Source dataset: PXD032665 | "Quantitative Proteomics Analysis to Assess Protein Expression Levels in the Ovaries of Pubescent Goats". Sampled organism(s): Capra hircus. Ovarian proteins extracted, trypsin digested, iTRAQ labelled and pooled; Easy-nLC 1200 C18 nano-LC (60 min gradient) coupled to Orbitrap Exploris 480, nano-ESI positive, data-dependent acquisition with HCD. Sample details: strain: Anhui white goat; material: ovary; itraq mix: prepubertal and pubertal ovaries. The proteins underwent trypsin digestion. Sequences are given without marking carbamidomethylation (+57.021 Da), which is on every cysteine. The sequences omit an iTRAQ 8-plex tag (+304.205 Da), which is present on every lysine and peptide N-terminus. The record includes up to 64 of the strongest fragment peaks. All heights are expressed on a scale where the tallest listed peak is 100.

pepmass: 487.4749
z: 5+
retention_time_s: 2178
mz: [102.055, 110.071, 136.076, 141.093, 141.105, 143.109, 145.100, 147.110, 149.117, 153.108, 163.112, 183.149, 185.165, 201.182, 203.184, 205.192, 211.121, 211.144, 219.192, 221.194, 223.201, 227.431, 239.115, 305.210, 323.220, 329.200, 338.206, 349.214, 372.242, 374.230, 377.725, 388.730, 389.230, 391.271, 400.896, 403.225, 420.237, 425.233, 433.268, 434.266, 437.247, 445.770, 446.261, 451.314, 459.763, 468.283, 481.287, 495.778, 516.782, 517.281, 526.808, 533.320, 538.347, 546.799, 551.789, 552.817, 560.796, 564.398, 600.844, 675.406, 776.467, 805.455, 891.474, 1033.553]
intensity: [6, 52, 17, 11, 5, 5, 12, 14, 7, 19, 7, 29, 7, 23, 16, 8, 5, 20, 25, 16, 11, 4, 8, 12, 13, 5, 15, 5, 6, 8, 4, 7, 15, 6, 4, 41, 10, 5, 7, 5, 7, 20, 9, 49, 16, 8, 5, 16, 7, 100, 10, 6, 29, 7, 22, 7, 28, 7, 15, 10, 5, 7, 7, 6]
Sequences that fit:
- RETNLDSLPLVDTHSK - 0.99
PTMs: only the fixed ones
Calculated mass: 2432.3485 Da
Cleavages seen: 11 of 15
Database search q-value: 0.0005
Neutral mass: 2432.338 Da
Residues whose order the peaks leave open: R1-N4, P9-L10
Matched peaks: {"451.314": "y1 +K", "538.347": "y2 +S", "675.406": "y3 +H", "338.206": "y3 2+", "388.730": "y4 2+ +T", "891.474": "y5 +D", "495.778": "y6 2+ +V", "600.844": "y8 2+ +PL", "400.896": "y8 3+", "403.225": "b4 2+", "459.763": "b5 2+ +L", "1033.553": "b6 +D", "517.281": "b6 2+", "560.796": "b7 2+ +S", "329.200": "y3-H2O 2+", "551.789": "b7-H2O 2+", "183.149": "internal LP-CO", "211.144": "internal LP", "102.055": "immonium E", "110.071": "immonium H", "305.210": "cleaved tag"}